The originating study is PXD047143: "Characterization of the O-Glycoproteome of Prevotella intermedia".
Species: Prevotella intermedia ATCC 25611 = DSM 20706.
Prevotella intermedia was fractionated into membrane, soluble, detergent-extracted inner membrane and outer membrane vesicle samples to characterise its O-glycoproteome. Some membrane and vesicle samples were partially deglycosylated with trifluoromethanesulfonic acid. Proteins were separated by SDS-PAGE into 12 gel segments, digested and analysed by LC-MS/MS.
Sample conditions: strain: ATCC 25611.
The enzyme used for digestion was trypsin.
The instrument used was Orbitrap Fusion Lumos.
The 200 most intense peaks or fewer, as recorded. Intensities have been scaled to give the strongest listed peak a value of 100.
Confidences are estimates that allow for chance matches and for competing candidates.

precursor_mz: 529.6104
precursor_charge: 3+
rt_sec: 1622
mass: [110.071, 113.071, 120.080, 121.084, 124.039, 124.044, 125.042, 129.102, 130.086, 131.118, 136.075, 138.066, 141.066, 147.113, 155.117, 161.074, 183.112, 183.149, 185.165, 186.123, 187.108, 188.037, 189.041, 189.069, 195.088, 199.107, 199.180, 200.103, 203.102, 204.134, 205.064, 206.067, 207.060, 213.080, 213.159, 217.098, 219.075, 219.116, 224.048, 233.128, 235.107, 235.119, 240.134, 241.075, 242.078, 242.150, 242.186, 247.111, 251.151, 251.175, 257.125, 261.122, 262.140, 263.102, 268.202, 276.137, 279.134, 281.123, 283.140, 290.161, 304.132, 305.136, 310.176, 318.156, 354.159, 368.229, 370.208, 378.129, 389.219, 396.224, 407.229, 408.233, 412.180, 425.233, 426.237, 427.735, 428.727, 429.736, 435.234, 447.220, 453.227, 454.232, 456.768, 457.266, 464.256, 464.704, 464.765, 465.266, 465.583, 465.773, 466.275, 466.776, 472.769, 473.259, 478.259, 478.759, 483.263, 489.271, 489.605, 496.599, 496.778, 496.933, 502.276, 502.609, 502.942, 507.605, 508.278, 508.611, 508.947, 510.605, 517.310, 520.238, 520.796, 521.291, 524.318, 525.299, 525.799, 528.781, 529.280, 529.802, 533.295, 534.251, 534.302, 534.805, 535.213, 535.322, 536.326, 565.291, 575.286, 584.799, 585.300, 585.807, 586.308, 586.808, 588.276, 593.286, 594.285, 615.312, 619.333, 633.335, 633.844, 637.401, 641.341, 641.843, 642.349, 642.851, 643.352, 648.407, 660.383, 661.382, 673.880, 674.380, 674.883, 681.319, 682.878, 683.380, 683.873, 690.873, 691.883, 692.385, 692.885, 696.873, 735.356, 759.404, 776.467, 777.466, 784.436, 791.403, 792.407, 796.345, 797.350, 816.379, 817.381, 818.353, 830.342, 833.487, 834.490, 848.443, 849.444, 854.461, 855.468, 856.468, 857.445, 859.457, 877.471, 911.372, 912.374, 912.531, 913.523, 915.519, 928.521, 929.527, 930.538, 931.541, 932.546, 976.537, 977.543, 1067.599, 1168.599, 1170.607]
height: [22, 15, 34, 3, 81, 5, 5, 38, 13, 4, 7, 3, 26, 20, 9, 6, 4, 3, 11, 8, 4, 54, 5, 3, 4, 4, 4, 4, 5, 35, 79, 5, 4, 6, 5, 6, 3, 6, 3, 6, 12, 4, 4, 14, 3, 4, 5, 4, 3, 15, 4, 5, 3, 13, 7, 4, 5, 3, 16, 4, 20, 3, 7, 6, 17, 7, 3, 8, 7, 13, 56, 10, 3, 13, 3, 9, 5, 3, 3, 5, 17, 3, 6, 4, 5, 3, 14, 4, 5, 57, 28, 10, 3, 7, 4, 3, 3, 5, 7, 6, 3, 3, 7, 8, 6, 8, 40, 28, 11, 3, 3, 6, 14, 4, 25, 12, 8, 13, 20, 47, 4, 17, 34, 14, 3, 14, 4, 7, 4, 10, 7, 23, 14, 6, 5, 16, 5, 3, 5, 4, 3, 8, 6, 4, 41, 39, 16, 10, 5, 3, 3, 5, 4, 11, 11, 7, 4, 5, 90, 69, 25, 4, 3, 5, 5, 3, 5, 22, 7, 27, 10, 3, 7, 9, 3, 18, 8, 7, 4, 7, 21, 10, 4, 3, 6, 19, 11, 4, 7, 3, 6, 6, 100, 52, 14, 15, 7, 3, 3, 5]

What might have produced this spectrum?
- GM[Oxidation]VLCHPGQIKPYK, probability 99%

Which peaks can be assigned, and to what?
y1 147.113
y2 310.176
y3 407.229
y4 535.322
y5 648.407
y6 776.467
y7 833.487
y8 930.538
y8++ 465.773
y9 1067.599
y9++ 534.302
y10 1170.607
y10++ 585.807
y11++ 642.349
y12++ 691.883
y13+++ 510.605
b2 205.064
b3 304.132
y1-H2O 129.102
y1-NH3 130.086
y3-H2O 389.219
y4-H2O 517.310
b2-CH4SO 141.066
b3-CH4SO 240.134
b6-CH4SO 593.286
a3 276.137
precursor-CH4SO+++ 508.278
PGQ internal 283.140
LCH internal 354.159
PGQI internal 396.224
VLCH internal 453.227
PGQIK internal 524.318
imm H 110.071
imm Y 136.075
b2 isotope 206.067
b3 isotope 305.136
y3 isotope 408.233
VLCH internal isotope 454.232
y8++ isotope 466.275
y8++ 2nd isotope 466.776
precursor-CH4SO+++ isotope 508.611
precursor-CH4SO+++ 2nd isotope 508.947
y9++ isotope 534.805
y4 isotope 536.326
y10++ isotope 586.308
y10++ 2nd isotope 586.808
b6-CH4SO isotope 594.285
y11++ isotope 642.851
y11++ 2nd isotope 643.352
y12++ isotope 692.385
y12++ 2nd isotope 692.885
y6 isotope 777.466
y7 isotope 834.490
y8 isotope 931.541
y8 2nd isotope 932.546